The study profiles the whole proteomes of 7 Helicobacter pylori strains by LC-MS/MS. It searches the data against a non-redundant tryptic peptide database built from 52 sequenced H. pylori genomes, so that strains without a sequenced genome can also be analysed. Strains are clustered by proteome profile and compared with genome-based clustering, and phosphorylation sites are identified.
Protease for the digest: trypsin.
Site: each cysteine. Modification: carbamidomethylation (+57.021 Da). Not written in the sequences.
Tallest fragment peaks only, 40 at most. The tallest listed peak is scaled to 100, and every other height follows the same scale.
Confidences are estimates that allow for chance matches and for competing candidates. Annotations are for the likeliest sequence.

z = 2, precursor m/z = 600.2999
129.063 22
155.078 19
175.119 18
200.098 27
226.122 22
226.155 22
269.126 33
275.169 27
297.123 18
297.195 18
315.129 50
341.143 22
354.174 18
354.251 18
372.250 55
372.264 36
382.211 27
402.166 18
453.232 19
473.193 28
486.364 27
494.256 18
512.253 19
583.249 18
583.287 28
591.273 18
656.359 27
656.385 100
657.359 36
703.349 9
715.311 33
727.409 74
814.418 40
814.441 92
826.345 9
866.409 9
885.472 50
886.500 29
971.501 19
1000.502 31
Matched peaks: 275.17 = y3 +AGK | 727.41 = y9 | 814.44 = y10 +S | 885.47 = y11 +A | 1000.50 = y12 +N(+0.98) | 315.13 = b4 | 473.19 = b6 +AS | 297.12 = b4-H2O | 583.25 = b8-H2O
Sequence: GAAN(+0.98)ASAGPGAVAGK
Chance of being right: 0.90
Modified residues: deamidation on N4
Formula: C49H82N16O19
Calculated mass: 1198.5942 Da
Share of listed intensity explained: 32%
Order not fixed by the main ion series: G1-A3, A7-V12, A13-K15